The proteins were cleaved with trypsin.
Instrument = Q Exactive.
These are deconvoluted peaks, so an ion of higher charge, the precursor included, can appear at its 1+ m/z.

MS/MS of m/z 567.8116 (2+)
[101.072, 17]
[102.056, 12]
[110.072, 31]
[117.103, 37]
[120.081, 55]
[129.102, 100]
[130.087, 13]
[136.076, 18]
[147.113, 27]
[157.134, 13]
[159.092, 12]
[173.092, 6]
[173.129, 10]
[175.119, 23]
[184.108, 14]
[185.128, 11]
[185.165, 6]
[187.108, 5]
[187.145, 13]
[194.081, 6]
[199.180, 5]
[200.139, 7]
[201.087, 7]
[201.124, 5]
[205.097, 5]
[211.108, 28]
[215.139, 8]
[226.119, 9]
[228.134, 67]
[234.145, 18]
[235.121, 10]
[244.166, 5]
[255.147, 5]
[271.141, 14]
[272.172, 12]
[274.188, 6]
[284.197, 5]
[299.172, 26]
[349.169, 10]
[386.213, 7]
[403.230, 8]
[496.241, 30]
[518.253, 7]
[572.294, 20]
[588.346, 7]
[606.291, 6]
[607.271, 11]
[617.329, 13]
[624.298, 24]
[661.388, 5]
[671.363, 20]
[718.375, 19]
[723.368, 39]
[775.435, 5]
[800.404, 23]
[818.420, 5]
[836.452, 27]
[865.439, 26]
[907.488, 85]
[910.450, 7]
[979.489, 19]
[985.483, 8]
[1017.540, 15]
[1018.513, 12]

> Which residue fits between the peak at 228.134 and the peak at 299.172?
A residue mass of 71.037, that of alanine (A), matches the observed gap of 71.038.

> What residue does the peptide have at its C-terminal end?
K (lysine).

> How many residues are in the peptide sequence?
10 residues.

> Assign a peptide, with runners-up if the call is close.
VQALVQFDSK
Estimated confidence: firm
Next best: none

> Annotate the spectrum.
m/z 101.072: imm(Q)
m/z 120.081: imm(F)
m/z 129.102: y1-18
m/z 130.087: y1-17
m/z 147.113: y1
m/z 157.134: int AL-28
m/z 185.128: int AL
m/z 200.139: a2
m/z 211.108: b2-17
m/z 228.134: b2
m/z 234.145: y2
m/z 284.197: int ALV
m/z 299.172: b3
m/z 349.169: y3
m/z 496.241: y4
m/z 606.291: y5-18
m/z 607.271: y5-17
m/z 624.298: y5
m/z 723.368: y6
m/z 836.452: y7
m/z 907.488: y8
m/z 1017.540: y9-18
m/z 1018.513: y9-17

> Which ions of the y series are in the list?
y1, y2, y3, y4, y5, y6, y7 and y8.